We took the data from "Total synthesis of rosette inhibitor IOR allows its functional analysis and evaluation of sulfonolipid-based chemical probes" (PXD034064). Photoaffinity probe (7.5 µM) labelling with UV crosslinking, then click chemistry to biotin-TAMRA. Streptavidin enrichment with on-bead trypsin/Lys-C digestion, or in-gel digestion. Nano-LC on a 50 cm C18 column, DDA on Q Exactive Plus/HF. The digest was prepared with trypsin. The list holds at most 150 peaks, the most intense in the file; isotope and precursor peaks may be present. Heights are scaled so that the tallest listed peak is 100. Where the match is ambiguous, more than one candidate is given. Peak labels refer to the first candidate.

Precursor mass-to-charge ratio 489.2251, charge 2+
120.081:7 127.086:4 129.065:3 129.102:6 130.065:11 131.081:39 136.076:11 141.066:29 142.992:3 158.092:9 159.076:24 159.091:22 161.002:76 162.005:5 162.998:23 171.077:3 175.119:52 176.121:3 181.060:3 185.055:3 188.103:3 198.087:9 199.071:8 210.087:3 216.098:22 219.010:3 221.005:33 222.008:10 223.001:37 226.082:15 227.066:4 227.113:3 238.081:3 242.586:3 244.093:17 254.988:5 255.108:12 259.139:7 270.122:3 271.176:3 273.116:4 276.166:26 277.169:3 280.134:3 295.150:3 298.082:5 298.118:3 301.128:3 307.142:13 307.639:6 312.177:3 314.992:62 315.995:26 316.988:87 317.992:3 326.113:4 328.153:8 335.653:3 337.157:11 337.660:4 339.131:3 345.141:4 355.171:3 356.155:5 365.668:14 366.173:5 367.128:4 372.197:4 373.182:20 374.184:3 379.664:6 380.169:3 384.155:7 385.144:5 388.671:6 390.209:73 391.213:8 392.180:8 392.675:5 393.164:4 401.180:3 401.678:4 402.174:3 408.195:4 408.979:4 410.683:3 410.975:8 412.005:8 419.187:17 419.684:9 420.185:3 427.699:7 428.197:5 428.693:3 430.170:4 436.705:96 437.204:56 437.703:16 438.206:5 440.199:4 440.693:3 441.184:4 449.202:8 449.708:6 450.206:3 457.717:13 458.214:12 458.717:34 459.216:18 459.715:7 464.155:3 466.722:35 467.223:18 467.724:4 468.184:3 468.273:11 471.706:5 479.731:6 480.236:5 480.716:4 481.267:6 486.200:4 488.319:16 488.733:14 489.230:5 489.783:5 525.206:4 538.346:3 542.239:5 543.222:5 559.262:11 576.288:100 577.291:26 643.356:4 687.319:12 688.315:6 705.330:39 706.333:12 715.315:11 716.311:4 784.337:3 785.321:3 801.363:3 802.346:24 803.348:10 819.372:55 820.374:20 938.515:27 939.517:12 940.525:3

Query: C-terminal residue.
R = arginine.

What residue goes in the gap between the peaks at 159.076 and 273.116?
Observed difference: 114.040. Matching residue: asparagine (N). Residue mass: 114.043.

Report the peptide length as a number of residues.
Residue count: 8.

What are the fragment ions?
131.081 a2 | 141.066 b2-H2O | 158.092 y1-NH3 | 159.076 b2 | 159.091 Imm-W | 175.119 y1 | 176.121 y1+i | 255.108 b3-H2O | 259.139 y2-NH3 | 273.116 b3 | 276.166 y2 | 277.169 y2+i | 280.134 y4-NH3²⁺ | 345.141 internal-TNE | 372.197 y3-H2O | 373.182 y3-NH3 | 374.184 y3-NH3+i | 390.209 y3 | 391.213 y3+i | 401.180 y6-H2O²⁺ | 401.678 y6-NH3²⁺ | 402.174 internal-WNT | 430.170 internal-NEW | 480.716 precursor-NH3²⁺ | 559.262 y4-NH3 | 576.288 y4 | 577.291 y4+i | 687.319 y5-H2O | 705.330 y5 | 706.333 y5+i | 785.321 b7-H2O | 801.363 y6-H2O | 802.346 y6-NH3 | 803.348 y6-NH3+i | 819.372 y6 | 820.374 y6+i

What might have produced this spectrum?
GTNEWNTR [99%]